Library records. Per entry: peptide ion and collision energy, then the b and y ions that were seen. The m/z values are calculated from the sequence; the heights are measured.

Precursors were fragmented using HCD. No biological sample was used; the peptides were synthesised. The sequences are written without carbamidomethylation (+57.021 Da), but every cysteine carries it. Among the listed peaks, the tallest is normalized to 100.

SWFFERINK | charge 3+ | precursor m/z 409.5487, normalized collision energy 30
147.1128=27.4 [y1]
261.1557=8.3 [y2]
265.6741=2.4 [y4++]
274.1186=36.9 [b2]
330.1954=2.4 [y5++]
374.2398=2.4 [y3]
403.7296=39.3 [y6++]
477.2638=100.0 [y7++]
530.3409=9.5 [y4]
659.3835=65.5 [y5]
806.4519=72.6 [y6]
953.5203=9.5 [y7]

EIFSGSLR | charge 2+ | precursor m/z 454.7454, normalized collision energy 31
175.1190=10.0 [y1]
243.1339=11.0 [b2]
288.2030=3.0 [y2]
333.6821=3.0 [y6++]
375.2350=6.0 [y3]
432.2565=47.0 [y4]
519.2885=97.0 [y5]
666.3569=100.0 [y6]
779.4410=1.0 [y7]

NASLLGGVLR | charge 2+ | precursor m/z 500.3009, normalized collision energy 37
175.1190=20.0 [y1]
186.0873=42.0 [b2]
273.1194=12.0 [b3]
288.2030=4.0 [y2]
386.2034=2.0 [b4]
387.2714=1.0 [y3]
444.2929=12.0 [y4]
501.3144=100.0 [y5]
614.3984=93.0 [y6]
727.4825=45.0 [y7]
814.5145=97.0 [y8]
885.5516=6.0 [y9]